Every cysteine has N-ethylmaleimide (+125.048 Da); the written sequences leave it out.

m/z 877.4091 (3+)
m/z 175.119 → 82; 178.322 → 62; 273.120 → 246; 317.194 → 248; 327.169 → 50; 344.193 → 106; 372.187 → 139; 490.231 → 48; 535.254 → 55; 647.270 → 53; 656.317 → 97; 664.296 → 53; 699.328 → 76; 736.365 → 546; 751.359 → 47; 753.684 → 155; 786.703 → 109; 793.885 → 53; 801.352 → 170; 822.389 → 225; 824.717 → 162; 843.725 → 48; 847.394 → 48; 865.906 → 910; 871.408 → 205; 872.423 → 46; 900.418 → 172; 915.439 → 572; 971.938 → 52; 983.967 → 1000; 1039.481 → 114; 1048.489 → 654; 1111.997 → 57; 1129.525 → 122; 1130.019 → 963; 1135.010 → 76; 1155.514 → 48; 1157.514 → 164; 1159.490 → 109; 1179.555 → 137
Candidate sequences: {"TGNVYEHVSGDSVRPSQEANADAAR": 0.99}
Modified residues: none
Chemical formula: C107H168N36O42
Intensity explained: 91%
Bonds covered: 15 of 24
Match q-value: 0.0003
Residues the ladder does not order: S12-R14, P15-E18, A19-D22
Peak identities: 175.119 (y1), 317.194 (y3), 1129.525 (y11), 736.365 (y14^2), 793.885 (y15^2), 822.389 (y16^2), 865.906 (y17^2), 915.439 (y18^2), 983.967 (y19^2), 1048.489 (y20^2), 1130.019 (y21^2), 1179.555 (y22^2), 786.703 (y22^3), 824.717 (y23^3), 843.725 (y24^3), 273.120 (b3), 372.187 (b4), 535.254 (b5), 664.296 (b6), 801.352 (b7), 900.418 (b8), 1159.490 (b11), 751.359 (b14^2), 971.938 (b18^2), 1157.514 (b22^2), 1039.481 (y20-H2O^2), 647.270 (b6-NH3), 344.193 (a4), 872.423 (a8), 871.408 (p-H2O^3)

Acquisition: Species listed for the study: Yarrowia lipolytica and Rhodotorula toruloides. Conditions of this sample: strain: IFO0880; material: cells; method: label-free data-dependent acquisition, Orbitrap Fusion Lumos. Digestion enzyme: trypsin. Ions fragmented via HCD.